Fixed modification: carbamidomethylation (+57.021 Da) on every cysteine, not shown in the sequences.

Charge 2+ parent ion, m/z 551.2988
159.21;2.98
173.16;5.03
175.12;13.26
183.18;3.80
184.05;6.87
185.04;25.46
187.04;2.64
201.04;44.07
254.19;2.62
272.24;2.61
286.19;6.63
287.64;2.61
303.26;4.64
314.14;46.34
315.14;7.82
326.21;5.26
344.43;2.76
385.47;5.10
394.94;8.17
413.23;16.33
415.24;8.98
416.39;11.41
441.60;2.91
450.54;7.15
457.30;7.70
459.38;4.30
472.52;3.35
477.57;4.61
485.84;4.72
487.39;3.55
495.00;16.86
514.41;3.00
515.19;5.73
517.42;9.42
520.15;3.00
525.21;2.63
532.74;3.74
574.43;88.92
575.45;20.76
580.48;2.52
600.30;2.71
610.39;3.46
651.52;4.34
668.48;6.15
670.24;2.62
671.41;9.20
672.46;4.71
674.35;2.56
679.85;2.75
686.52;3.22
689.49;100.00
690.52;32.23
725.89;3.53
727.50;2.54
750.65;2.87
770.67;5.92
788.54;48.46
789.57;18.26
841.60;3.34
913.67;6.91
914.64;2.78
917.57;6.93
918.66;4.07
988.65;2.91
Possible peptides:
- [Acetyl]-AAEVDGTLKR (confidence 99%)
Precursor mass error: +0.4 ppm | Intensity explained: 68% | Bond coverage: 9 of 9 | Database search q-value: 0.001 | Source protein: Mannose-P-dolichol utilization defect 1 (MPDU1, A0AC11BLI0) | Protein positions: 2-11 | Protein's organism: Ovis aries | Observed mass: 1100.583 Da | Stretches of unproven order: none
Annotation: [(175.12, "y1"), (303.26, "y2"), (416.39, "y3"), (517.42, "y4"), (574.43, "y5"), (689.49, "y6"), (788.54, "y7"), (394.94, "y7^2"), (917.57, "y8"), (988.65, "y9"), (495.00, "y9^2"), (185.04, "b2"), (314.14, "b3"), (413.23, "b4"), (671.41, "y6-H2O"), (575.45, "y5 isotope"), (690.52, "y6 isotope"), (789.57, "y7 isotope"), (918.66, "y8 isotope")]

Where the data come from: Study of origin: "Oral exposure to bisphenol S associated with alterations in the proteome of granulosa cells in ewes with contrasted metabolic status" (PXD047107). Sample from Ovis aries. Conditions of this sample: strain: Ile-de-France; material: granulosa cells from preovulatory follicles; fraction: gel band 4. enzyme=trypsin. The spectra were recorded on LTQ Orbitrap Velos. Fragment tolerance: 0.5 m/z.